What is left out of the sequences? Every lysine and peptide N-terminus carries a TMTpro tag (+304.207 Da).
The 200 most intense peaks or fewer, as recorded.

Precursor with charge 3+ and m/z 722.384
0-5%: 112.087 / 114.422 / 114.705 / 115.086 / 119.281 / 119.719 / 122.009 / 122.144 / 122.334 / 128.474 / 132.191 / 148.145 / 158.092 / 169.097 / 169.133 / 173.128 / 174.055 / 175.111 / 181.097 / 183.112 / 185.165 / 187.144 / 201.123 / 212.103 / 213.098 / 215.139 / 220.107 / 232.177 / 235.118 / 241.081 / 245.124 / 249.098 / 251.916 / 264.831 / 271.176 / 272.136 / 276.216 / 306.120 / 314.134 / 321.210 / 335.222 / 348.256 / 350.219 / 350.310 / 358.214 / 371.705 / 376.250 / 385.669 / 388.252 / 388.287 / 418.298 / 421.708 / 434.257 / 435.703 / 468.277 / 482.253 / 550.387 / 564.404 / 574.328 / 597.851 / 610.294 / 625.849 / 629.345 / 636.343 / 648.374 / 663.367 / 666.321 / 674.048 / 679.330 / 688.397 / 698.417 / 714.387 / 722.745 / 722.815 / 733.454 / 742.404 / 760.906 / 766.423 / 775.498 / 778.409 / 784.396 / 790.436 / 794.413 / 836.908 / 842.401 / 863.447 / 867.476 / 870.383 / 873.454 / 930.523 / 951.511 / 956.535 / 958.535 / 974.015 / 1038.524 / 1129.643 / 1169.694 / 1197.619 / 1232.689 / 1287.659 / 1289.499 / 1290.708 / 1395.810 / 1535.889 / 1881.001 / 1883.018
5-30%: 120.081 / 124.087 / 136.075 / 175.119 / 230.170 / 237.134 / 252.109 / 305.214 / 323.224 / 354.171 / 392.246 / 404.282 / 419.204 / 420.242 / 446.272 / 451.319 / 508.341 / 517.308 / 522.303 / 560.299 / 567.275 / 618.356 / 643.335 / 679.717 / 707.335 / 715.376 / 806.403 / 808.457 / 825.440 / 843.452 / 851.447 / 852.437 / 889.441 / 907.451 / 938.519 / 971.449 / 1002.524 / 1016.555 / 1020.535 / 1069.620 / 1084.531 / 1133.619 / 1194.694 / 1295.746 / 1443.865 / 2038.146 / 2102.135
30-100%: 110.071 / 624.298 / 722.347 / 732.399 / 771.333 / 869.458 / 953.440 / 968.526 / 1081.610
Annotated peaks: 869.46 y8, 968.53 y9, 732.40 y7, 771.33 b4, 1081.61 y10, 953.44 b6-H2O, 110.07 immonium H, 624.30 b3, 907.45 b6-CH4SO, 971.45 b6, 618.36 y6, 175.12 y1, 707.34 b4-CH4SO, 1295.75 y12, 1194.69 y11, 806.40 b5-CH4SO, 420.24 b1, 1020.54 b7-CH4SO, 305.21 tag ion, 517.31 y5, 567.28 b2, 852.44 y8-NH3, 1133.62 b8-CH4SO, 715.38 y7-NH3, 252.11 internal HN, 560.30 b3-CH4SO, 446.27 y4, 237.13 internal VH, 392.25 a1, 1084.53 b7, 851.45 y8-H2O, 183.11 internal VT-H2O, 201.12 internal VT, 1232.69 b9-CH4SO, 187.14 internal TI-CO, 158.09 y1-NH3, 597.85 y11(2+), 271.18 y2-NH3, 648.37 y12(2+), 215.14 internal TI, 1197.62 b8, 873.45 y16(2+), 714.39 y7-H2O, 173.13 internal VT-CO, 350.22 internal LVH, 112.09 immonium R-NH3
Best hit: DM[Oxidation]GM[Oxidation]VTILVHNTASALR
Probability: 99%
Modified residues: oxidation on M2 and oxidation on M4
Calculated monoisotopic mass: 2164.1305 Da
Order taken from the database: S14-L16

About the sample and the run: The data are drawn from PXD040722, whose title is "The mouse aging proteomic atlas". This sample is of Mus musculus origin. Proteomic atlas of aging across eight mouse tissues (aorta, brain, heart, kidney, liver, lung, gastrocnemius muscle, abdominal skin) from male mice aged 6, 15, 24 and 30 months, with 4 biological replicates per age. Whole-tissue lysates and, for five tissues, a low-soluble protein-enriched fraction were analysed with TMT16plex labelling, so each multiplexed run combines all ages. Sample details: strain: C57BL/6J; genotype: wild type; mixed in run: ages 6, 15, 24 and 30 months. The digest was prepared with trypsin. The experiment used Orbitrap Fusion Lumos as its mass spectrometer.